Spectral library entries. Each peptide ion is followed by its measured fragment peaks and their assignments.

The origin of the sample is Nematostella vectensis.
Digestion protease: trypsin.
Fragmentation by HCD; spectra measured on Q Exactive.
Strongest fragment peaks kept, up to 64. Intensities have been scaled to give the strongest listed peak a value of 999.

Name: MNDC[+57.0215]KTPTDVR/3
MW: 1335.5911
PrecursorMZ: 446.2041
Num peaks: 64
97.935 19
104.053 789 immonium M
110.072 113
116.071 23
120.081 16
129.102 333
133.043 90 immonium C(cam)
133.061 42
149.045 66
167.056 92
171.113 24 int. TP-CO
175.119 153 y1
198.087 20
199.107 17 int. TP
201.070 103
202.082 15 int. ND-CO
229.064 62 b2-NH3
230.077 47 int. ND
246.091 68 b2
257.161 17 y2-NH3
271.123 20
274.187 999 y2
274.218 17
276.065 25 int. DC[+57.0215]
289.133 92 int. C[+57.0215]K
294.161 128 y5²⁺
314.132 17 int. PTD
335.680 42 y6-H2O²⁺
342.019 62
359.029 255
359.983 16
360.029 699
361.027 87
361.116 44 b3
373.080 22
389.214 81 y3
390.107 69 int. NDC[+57.0215]
390.180 42 int. C[+57.0215]KT
404.159 19 int. DC[+57.0215]K
430.089 92
479.740 24 y8-H2O²⁺
488.751 87 y8²⁺
490.260 81 y4
505.208 24 int. DC[+57.0215]KT
518.202 48 int. NDC[+57.0215]K
546.261 67 y9²⁺
569.302 17 y5-H2O
584.218 21
587.314 529 y5
594.275 56 y10-H2O²⁺
594.774 69 y10-NH3²⁺
602.218 40
603.283 155 y10²⁺
619.254 72
644.334 56
670.350 39 y6-H2O
682.365 17
688.362 241 y6
703.315 15
752.387 15
753.398 21
816.458 62 y7
932.372 16
934.355 16
Probability: 0.99

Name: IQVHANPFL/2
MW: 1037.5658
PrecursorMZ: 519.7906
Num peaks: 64
72.081 106 immonium V
73.707 23
84.045 52 immonium Q-NH3
84.081 39
86.093 15
86.097 999 immonium L/I
86.102 20
97.936 37
101.071 22 immonium Q
102.055 14
104.053 45
110.072 100 immonium H
115.087 175
120.081 229 immonium F
129.102 157
131.118 49
132.102 153 y1
136.076 49
143.118 21
147.113 13
149.045 16
157.097 40
171.112 16
175.119 79
199.180 43
217.133 218 int. PF-CO
225.099 16
225.123 20 b2-NH3
228.133 15 int. QV
242.150 83 b2
245.129 95 int. PF
279.169 59 y2
290.665 14
299.062 84
318.184 50
323.145 57 int. HAN
324.166 63
332.182 379 b6²⁺
341.220 14 b3
344.199 15
357.706 14
358.202 18
366.711 109
372.196 42 b7-NH3²⁺
376.223 42 y3
380.708 224 b7²⁺
383.206 95
422.214 63 int. VHAN
431.731 91
440.246 112
464.745 14
478.277 40 b4
536.248 43
537.254 44
549.312 66 b5
550.274 56
635.363 40 a6
638.344 39
646.337 39 b6-NH3
647.327 20
651.362 15
663.357 630 b6
765.406 69
907.481 18 b8
Probability: 0.99

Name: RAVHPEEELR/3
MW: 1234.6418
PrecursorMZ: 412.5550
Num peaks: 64
86.097 223 immonium L/I
97.934 14
101.071 14
102.055 38 immonium E
110.072 694 immonium H
112.087 74 immonium R-NH3
115.087 23
116.071 37
120.081 50
129.102 182
136.076 83
141.102 20
147.113 35
157.109 40 y1-H2O
157.134 45
158.092 50 y1-NH3
169.098 16
175.119 181 y1
183.125 21
199.108 220 int. PE-CO
210.645 37
211.119 22 b2-NH3
218.642 158
227.103 192 int. PE
228.145 21 b2
232.640 167 b4²⁺
271.175 19 y2-NH3
288.203 291 y2
299.219 164 a3
308.182 20
310.189 14 b3-NH3
327.214 333 b3
331.690 87
345.687 100 b6²⁺
356.146 33 int. PEE
377.690 106 y6-H2O²⁺
386.644 17
386.695 904 y6²⁺
406.881 40 precursor-NH3³⁺
410.208 76 b7²⁺
417.242 82 y3
418.253 14
419.251 54
420.284 41
436.278 390 a4
447.247 59 b4-NH3
464.273 999 b4
474.731 75 b8²⁺
485.188 60 int. PEEE
505.272 54
505.473 39
505.673 18
505.875 21
511.090 13
528.275 16 y4-H2O
540.280 17 y9²⁺
546.288 401 y4
568.784 51
587.306 15
609.822 15
641.267 33
657.325 72 y5-H2O
675.330 477 y5
772.384 259 y6
Probability: 0.99

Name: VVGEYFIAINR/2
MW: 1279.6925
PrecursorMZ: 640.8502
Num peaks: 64
101.071 102
102.055 77 immonium E
104.053 82
110.072 493
116.071 215
120.081 380 immonium F
127.050 91
127.087 176
129.102 520
133.043 146
136.076 335 immonium Y
147.113 95
157.097 90
169.133 116
171.149 999 a2
173.128 121
175.119 231 y1
187.071 68
197.128 125
199.144 365 b2
199.180 449
201.123 160
207.113 100
213.123 837
215.138 94
221.128 92
227.175 271
229.118 67
237.134 76
240.170 80
244.166 158
249.124 85
256.165 129 b3
266.150 72
268.166 90
286.139 111 int. VGE
289.161 77 y2
314.207 71
337.187 99
350.134 161 int. GEY
357.159 75
385.209 68 b4
402.245 114 y3
428.155 122
463.209 66
473.283 241 y4
527.224 174
528.933 86
561.958 67
586.368 260 y5
592.253 118
602.323 73
670.383 80
705.337 126
733.438 257 y6
785.422 84
792.900 124
820.360 180
829.448 89
842.433 116
896.499 290 y7
967.429 126
1054.458 382
1082.562 676 y9
Probability: 0.99